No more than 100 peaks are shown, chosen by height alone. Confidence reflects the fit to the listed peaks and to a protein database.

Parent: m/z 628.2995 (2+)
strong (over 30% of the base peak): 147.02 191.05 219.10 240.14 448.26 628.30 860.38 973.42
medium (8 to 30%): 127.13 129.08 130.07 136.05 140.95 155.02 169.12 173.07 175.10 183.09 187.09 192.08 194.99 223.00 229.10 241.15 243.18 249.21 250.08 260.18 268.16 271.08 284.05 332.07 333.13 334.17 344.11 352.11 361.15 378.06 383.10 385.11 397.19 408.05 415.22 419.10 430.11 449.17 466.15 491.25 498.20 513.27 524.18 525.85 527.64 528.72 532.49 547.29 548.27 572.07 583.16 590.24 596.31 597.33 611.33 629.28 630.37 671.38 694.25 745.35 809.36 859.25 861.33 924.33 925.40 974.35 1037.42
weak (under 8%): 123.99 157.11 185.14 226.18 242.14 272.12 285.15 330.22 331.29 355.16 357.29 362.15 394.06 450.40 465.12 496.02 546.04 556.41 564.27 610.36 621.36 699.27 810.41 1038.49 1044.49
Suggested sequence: M[Oxidation]ALDDM[Oxidation]VSTLK
Match probability: 99%
Modifications: oxidation on M1 and oxidation on M6
Chemical formula: C51H90N12O20S2
Monoisotopic mass: 1254.5836 Da
Share of listed intensity explained: 29%
Cleavages seen: 9 of 10
Source protein: T-complex protein 1 subunit gamma (Cct3, Q6P502)
Position in protein: 128-138
Organism: Rattus norvegicus
Observed mass: 1254.584 Da
Residues the ladder does not order: M1-A2
Peak annotations: 191.05 [a2], 219.10 [b2], 147.02 [y1], 448.26 [y4], 332.07 [b3], 129.08 [y1-H2O], 260.18 [y2], 361.15 [y3], 924.33 [y8], 547.29 [y5], 925.40 [y8 M+1], 809.36 [y7], 1037.42 [y9], 344.11 [y3-NH3], 694.25 [y6], 419.10 [a4], 810.41 [y7 M+1], 1038.49 [y9 M+1], 362.15 [y3 M+1]

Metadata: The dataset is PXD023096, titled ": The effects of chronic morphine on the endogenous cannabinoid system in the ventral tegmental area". The analysed material came from Rattus norvegicus. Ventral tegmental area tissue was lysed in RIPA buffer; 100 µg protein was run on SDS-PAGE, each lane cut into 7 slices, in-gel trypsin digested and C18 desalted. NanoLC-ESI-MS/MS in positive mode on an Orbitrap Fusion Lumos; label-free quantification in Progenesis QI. Experimental condition: strain: Sprague Dawley; material: ventral tegmental area tissue; extract: RIPA lysate, SDS-PAGE in-gel trypsin digest. For these measurements the instrument was Orbitrap Fusion Lumos. MS2 resolution: low (0.5 m/z tolerance).